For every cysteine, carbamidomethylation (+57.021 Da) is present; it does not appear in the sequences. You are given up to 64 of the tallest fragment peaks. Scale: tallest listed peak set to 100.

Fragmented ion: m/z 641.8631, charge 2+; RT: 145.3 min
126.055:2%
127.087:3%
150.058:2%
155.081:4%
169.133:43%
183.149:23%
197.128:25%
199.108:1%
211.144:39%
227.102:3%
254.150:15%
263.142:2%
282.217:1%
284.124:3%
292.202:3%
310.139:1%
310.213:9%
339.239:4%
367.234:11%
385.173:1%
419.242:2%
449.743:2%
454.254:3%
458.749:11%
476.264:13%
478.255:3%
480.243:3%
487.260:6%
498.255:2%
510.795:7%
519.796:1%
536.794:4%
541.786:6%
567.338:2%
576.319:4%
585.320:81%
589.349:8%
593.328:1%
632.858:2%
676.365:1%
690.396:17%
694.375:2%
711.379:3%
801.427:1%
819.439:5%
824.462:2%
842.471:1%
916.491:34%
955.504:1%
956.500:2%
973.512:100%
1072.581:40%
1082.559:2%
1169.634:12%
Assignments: 150.058 y1 +M | 263.142 y2 +I | 419.242 y3 +R | 476.264 y4 +G | 589.349 y5 +L | 690.396 y6 +T | 819.439 y7 +E | 916.491 y8 +P | 458.749 y8 2+ | 973.512 y9 +G | 487.260 y9 2+ | 1072.581 y10 +V | 536.794 y10 2+ | 1169.634 y11 +P | 585.320 y11 2+ | 211.144 b2 +IP | 310.213 b3 +V | 367.234 b4 +G | 593.328 b6 +PE | 694.375 b7 +T | 510.795 b10 2+ +LGR | 567.338 b11 2+ +I | 801.427 y7-H2O | 449.743 y8-H2O 2+ | 955.504 y9-H2O | 478.255 y9-H2O 2+ | 576.319 y11-H2O 2+ | 292.202 b3-H2O | 676.365 b7-H2O | 183.149 a2 | 282.217 a3 | 339.239 a4 | 632.858 precursor-H2O 2+ | 127.087 internal GP-CO | 155.081 internal GP | 169.133 internal PV-CO | 197.128 internal PV | 199.108 internal PE-CO | 227.102 internal PE | 254.150 internal PVG | 284.124 internal GPE | 385.173 internal GPET | 480.243 internal PVGPE | 498.255 internal PETLG
Peptide matches: {"IPVGPETLGRIM": "99%"}
Molecular formula: C57H99N15O16S; Explained intensity: 96%; From protein: ATP synthase F(1) complex subunit beta, mitochondrial (ATP5F1B, P06576); Residues: 134-145; Measured neutral mass: 1281.712 Da

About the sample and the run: Material from Homo sapiens was analysed. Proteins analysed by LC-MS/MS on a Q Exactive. The sample: method: Q Exactive, LC-MS/MS. Ion dissociation was performed by HCD.